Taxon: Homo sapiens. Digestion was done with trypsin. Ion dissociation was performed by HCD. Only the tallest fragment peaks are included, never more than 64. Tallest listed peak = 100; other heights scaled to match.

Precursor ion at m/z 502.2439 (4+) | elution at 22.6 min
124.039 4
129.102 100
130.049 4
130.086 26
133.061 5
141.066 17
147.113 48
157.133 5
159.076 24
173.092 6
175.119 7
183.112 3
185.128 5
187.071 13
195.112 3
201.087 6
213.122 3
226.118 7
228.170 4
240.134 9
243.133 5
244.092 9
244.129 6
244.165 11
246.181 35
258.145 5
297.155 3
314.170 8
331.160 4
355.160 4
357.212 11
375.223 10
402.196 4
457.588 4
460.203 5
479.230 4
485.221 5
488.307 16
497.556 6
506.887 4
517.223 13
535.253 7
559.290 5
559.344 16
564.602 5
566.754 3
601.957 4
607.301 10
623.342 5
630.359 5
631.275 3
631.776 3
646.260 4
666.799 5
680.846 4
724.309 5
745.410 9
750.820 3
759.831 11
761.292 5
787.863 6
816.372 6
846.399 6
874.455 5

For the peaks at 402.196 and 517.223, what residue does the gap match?
The two peaks differ by 115.027; this matches aspartate (D), residue mass 115.027.

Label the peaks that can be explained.
147.113 (y1 +K) | 246.181 (y2 +V) | 375.223 (y3 +E) | 488.307 (y4 +L) | 559.344 (y5 +A) | 745.410 (y7 +GE) | 874.455 (y8 +E) | 559.290 (y10++ +DK) | 623.342 (y11++ +K) | 680.846 (y12++ +D) | 846.399 (y15++ +SDE) | 564.602 (y15+++) | 607.301 (y16+++ +K) | 187.071 (b2 +GE) | 402.196 (b4 +KS) | 517.223 (b5 +D) | 646.260 (b6 +E) | 761.292 (b7 +D) | 566.754 (b10++ +KDK) | 631.275 (b11++ +E) | 724.309 (b13++ +GE) | 759.831 (b14++ +A) | 506.887 (b14+++) | 816.372 (b15++ +L) | 129.102 (y1-H2O) | 130.086 (y1-NH3) | 228.170 (y2-H2O) | 357.212 (y3-H2O) | 297.155 (b3-H2O) | 750.820 (b14-H2O++) | 159.076 (a2) | 157.133 (int(AL-CO)) | 173.092 (int(EA-CO)) | 185.128 (int(AL)) | 201.087 (int(EA)) | 240.134 (int(EK-H2O)) | 243.133 (int(LE)) | 244.129 (int(DK)) | 258.145 (int(EK)) | 314.170 (int(EAL)) | 331.160 (int(KSD)) | 460.203 (int(EKSD)) | 631.776 (b11++ isotope)

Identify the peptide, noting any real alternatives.
GEKSDEDKDKEGEALEVK (prob. 0.99)

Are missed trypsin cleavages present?
3, namely after K3, K8 and K10.